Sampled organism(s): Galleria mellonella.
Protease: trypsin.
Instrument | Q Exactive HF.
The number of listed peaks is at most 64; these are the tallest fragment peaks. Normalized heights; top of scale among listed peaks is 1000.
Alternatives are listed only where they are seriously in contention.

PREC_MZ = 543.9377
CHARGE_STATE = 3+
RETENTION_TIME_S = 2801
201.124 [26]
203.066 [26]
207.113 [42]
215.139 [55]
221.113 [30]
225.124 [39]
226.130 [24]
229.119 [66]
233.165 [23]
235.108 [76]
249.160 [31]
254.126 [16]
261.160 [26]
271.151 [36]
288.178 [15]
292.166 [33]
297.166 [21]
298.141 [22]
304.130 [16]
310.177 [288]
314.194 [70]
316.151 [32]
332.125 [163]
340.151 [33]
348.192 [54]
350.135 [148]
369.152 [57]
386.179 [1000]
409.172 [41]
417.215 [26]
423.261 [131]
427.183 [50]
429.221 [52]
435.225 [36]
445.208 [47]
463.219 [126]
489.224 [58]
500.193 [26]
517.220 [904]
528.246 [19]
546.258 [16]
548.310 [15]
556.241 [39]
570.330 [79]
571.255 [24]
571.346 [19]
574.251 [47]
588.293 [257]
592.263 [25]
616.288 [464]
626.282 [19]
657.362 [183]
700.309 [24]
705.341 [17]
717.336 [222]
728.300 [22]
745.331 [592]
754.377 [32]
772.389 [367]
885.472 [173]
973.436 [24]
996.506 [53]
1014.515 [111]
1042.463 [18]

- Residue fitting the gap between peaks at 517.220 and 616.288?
  The residue matching the gap of 99.068 is valine (V), residue mass 99.068.

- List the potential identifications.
  RNDMVEIDSFLYK, probability 0.99

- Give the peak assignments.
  {"386.179": "b3", "517.220": "b4", "745.331": "b6", "616.288": "b5", "772.389": "y6", "310.177": "y2", "588.293": "a5", "717.336": "a6", "657.362": "y5", "885.472": "y7", "332.125": "internal DSF-18", "350.135": "internal DSF", "423.261": "y3", "463.219": "internal IDSF", "1014.515": "y8", "570.330": "y4", "235.108": "internal SF", "229.119": "internal VE", "489.224": "a4", "369.152": "b3-17", "348.192": "internal SFL", "996.506": "y8-18", "207.113": "internal SF-28", "271.151": "b2", "292.166": "y2-18", "754.377": "y6-18", "316.151": "internal IDS", "201.124": "internal VE-28", "261.160": "internal FL", "203.066": "internal DS", "500.193": "b4-17", "973.436": "b8", "233.165": "internal FL-28", "298.141": "internal IDS-18", "728.300": "b6-17", "1042.463": "b9-18", "254.126": "b2-17"}

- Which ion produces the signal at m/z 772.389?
  The signal at m/z 772.389 is annotated y6: the last 6 residues (DSFLYK), charge 1+.

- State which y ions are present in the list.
  y2, y3, y4, y5, y6, y7 and y8.

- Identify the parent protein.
  Basic juvenile hormone-suppressible protein 1 (LOC113509921, A0A6J1WF64), residues 555 to 567.

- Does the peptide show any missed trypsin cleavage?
  1 skipped, after R1.